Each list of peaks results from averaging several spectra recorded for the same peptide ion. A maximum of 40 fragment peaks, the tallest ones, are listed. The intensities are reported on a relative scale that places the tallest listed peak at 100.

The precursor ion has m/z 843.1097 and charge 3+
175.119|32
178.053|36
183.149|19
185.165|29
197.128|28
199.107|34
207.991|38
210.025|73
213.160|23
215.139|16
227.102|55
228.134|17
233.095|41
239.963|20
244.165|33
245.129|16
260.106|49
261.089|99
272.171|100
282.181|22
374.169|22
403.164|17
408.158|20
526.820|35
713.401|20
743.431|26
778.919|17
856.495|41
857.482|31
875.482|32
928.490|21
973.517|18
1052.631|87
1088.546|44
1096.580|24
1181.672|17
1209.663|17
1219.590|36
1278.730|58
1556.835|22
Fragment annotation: 973.517 is y(9) | 1088.546 is y(10) +D | 1219.590 is y(11) +M | 260.106 is b(2) +VC[Carbamidomethyl] | 928.490 is b(9) | 1096.580 is b(11) +PA | 1209.663 is b(12) +I | 1181.672 is a(12)
Interpretation: VC[Carbamidomethyl]LELGGKAPAIVMDDADLELAVK (0.70); or VC[Carbamidomethyl]LELGGKAPAIVMDDADIELAVK (0.20)

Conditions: This sample is of Escherichia coli origin. Frag. method: HCD.